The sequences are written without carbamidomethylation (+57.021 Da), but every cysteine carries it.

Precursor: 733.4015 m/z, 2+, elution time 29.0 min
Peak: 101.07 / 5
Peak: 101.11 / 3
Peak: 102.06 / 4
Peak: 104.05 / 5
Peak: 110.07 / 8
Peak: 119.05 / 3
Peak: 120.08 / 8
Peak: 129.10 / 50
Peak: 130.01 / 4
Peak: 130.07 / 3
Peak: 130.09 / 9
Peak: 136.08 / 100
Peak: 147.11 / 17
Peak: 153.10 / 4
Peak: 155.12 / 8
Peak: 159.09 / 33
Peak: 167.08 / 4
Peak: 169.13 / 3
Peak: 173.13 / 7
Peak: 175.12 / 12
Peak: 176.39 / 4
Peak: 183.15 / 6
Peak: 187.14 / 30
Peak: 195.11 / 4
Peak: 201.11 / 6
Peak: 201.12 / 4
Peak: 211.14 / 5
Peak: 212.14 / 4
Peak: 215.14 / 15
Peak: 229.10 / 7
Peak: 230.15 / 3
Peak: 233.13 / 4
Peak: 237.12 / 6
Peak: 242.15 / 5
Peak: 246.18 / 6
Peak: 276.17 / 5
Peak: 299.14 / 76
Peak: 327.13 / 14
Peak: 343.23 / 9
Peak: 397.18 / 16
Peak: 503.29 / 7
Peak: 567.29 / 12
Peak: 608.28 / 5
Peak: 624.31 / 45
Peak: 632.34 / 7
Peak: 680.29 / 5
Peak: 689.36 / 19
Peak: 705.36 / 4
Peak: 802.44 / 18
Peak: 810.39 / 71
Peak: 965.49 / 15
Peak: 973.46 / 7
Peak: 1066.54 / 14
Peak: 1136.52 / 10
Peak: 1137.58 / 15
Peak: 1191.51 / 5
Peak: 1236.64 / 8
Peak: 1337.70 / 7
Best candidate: KTVATYLGEIQSR - very high
Elemental formula: C64H108N18O21
Precursor error: -3.5 ppm
Matched intensity: 31%
Backbone bonds with an ion: 10 of 12
From protein: Apolipoprotein Eb (LOC106605689, A0A1S3RXT3)
Taxon: Salmo salar
Annotation: 101.07 (imm. Q), 101.11 (a1), 102.06 (imm. E), 136.08 (imm. Y), 175.12 (y1), 212.14 (b2-H2O), 230.15 (b2), 503.29 (y4), 632.34 (y5), 689.36 (y6), 802.44 (y7), 965.49 (y8), 1066.54 (y9), 1137.58 (y10), 1236.64 (y11), 1337.70 (y12)

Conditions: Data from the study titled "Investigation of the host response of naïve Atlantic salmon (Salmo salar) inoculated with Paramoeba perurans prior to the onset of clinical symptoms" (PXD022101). Material from Salmo salar was analysed. The sample: material: blood serum. Peptides were produced with trypsin as the protease. Tandem mass spectra were obtained on Q Exactive by means of HCD fragmentation.